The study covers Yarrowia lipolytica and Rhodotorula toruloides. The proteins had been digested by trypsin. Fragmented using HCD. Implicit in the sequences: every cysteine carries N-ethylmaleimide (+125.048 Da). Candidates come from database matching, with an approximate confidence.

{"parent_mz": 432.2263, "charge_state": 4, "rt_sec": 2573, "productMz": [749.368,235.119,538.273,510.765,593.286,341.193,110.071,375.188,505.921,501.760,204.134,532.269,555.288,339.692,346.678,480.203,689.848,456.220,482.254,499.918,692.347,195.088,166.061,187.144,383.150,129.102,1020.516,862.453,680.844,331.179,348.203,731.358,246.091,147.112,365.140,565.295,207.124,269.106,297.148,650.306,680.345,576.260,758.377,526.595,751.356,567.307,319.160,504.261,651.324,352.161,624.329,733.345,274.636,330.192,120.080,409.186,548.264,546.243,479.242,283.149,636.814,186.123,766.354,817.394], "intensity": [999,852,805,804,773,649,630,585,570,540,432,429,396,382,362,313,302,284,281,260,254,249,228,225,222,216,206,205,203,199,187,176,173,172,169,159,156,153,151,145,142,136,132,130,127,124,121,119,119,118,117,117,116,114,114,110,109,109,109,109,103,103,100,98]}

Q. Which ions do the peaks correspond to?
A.
| m/z | ion |
|---|---|
| 147.112 | y1 |
| 204.134 | y2 |
| 341.193 | y3 |
| 456.220 | y4 |
| 555.288 | y5 |
| 692.347 | y6 |
| 346.678 | y6^2+ |
| 749.368 | y7 |
| 375.188 | y7^2+ |
| 862.453 | y8 |
| 482.254 | y9^2+ |
| 1020.516 | y10 |
| 510.765 | y10^2+ |
| 567.307 | y11^2+ |
| 624.329 | y12^2+ |
| 689.848 | y13^2+ |
| 758.377 | y14^2+ |
| 505.921 | y14^3+ |
| 538.273 | y15^3+ |
| 348.203 | b3 |
| 479.242 | b4 |
| 593.286 | b5 |
| 297.148 | b5^2+ |
| 129.102 | y1-18 |
| 186.123 | y2-18 |
| 731.358 | y7-18 |
| 501.760 | y10-18^2+ |
| 680.844 | y13-18^2+ |
| 330.192 | b3-18 |
| 576.260 | b5-17 |
| 565.295 | a5 |
| 195.088 | internal GH |
| 207.124 | internal PH-28 |
| 235.119 | internal PH |
| 246.091 | internal MN |
| 269.106 | internal HM |
| 352.161 | internal HVD |
| 383.150 | internal HMN |
| 409.186 | internal GHVD |
| 480.203 | internal PHMN |
| 650.306 | internal PHMNIG |
| 110.071 | H immonium |

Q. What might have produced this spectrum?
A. LPHMNIGTIGHVDHGK
Estimated confidence: confident